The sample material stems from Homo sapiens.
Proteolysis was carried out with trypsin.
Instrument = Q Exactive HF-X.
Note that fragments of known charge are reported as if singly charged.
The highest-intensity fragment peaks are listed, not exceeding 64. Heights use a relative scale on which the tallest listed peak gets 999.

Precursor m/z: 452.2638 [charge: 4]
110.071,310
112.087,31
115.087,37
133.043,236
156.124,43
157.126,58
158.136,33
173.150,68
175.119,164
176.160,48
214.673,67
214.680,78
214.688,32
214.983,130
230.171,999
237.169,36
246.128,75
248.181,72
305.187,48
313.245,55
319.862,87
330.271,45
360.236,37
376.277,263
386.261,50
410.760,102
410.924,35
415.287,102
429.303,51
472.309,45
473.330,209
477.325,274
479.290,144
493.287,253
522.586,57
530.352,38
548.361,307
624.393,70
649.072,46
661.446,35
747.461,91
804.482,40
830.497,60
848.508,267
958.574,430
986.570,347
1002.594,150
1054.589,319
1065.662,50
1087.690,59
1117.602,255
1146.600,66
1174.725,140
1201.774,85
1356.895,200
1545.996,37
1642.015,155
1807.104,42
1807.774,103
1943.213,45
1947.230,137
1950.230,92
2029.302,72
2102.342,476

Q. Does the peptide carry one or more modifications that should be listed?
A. Yep: a TMT 6/10/11-plex tag on the N-terminus, carbamidomethylation on C1, a TMT 6/10/11-plex tag on K2, carbamidomethylation on C5 and a TMT 6/10/11-plex tag on K9.

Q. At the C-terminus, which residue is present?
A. Lysine (K).

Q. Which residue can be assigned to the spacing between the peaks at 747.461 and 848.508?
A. Between the peaks lies a gap of 101.047, matching threonine (T), for which the residue mass is 101.048.

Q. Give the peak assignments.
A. immonium H at 110.071, immonium C(cam) at 133.043, cleaved tag at 230.171, y1 at 376.277, y2 at 477.325, b4 2+ at 493.287, y3-H2O at 530.352, y3 at 548.361, y4 at 661.446, b2 at 747.461, b3-H2O at 830.497, b3 at 848.508

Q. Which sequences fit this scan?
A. (+229.16)-C(+57.02)K(+229.16)THC(+57.02)LATK(+229.16)
Assignment confidence: high, 99%

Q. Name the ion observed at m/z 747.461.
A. At m/z 747.461 the ion is b2, which denotes the first 2 residues (CK), charge 1+.